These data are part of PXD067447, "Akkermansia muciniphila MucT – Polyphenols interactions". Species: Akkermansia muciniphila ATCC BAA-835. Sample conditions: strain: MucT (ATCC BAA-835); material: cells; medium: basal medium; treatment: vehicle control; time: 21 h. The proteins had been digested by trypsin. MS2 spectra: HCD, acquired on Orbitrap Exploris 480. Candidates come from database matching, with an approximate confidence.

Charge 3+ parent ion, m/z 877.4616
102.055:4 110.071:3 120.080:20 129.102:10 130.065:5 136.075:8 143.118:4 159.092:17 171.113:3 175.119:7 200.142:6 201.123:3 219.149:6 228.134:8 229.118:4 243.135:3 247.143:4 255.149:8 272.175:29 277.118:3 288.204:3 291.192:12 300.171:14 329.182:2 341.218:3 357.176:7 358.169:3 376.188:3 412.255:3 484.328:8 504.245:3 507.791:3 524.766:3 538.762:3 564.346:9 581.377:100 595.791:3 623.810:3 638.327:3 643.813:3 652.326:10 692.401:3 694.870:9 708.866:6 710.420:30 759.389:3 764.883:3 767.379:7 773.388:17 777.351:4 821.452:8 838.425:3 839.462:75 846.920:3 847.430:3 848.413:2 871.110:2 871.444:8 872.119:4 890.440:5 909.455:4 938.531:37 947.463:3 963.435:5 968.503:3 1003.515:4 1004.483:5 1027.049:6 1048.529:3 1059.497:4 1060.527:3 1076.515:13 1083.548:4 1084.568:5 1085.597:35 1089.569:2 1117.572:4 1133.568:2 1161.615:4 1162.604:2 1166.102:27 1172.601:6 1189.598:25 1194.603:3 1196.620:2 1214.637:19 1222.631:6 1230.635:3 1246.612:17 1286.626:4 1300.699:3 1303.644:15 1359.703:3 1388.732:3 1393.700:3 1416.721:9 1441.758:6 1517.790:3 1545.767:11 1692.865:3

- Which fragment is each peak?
  175.12: y1 +R
288.20: y2 +L
484.33: y4 +PV
581.38: y5 +P
291.19: y5 2+
710.42: y6 +E
839.46: y7 +E
938.53: y8 +V
1085.60: y9 +F
1214.64: y10 +E
1441.76: y13 +GGL
1027.05: y18 2+
1084.57: y19 2+ +D
1166.10: y20 2+ +Y
1222.63: y21 2+ +L
300.17: b2 +WL
848.41: b6
963.44: b7 +D
1076.52: b8 +L
538.76: b8 2+
1189.60: b9 +I
1246.61: b10 +G
623.81: b10 2+
1303.64: b11 +G
652.33: b11 2+
1416.72: b12 +L
708.87: b12 2+
1545.77: b13 +E
773.39: b13 2+
846.92: b14 2+ +F
564.35: y5-NH3
692.40: y6-H2O
821.45: y7-H2O
1196.62: y10-H2O
1059.50: b8-NH3
1286.63: b11-NH3
643.81: b11-NH3 2+
764.88: b13-NH3 2+
272.18: a2
1388.73: a12
143.12: internal IG-CO
171.11: internal IG
201.12: internal DL-CO
219.15: internal FV-CO
228.13: internal IGG
229.12: internal DL
243.14: internal LE
247.14: internal FV
277.12: internal EF
341.22: internal LIGG
357.18: internal GGLE
376.19: internal EFV
102.06: immonium E
120.08: immonium F
136.08: immonium Y
159.09: immonium W
847.43: b14 2+ iso1

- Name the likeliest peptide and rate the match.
  WLYDNRDLIGGLEFVEEPPVLR
Probability correct: 0.99
Other candidates: n/a

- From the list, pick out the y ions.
  y1, y2, y4, y5, y6, y7, y8, y9, y10, y13, y18, y19, y20 and y21.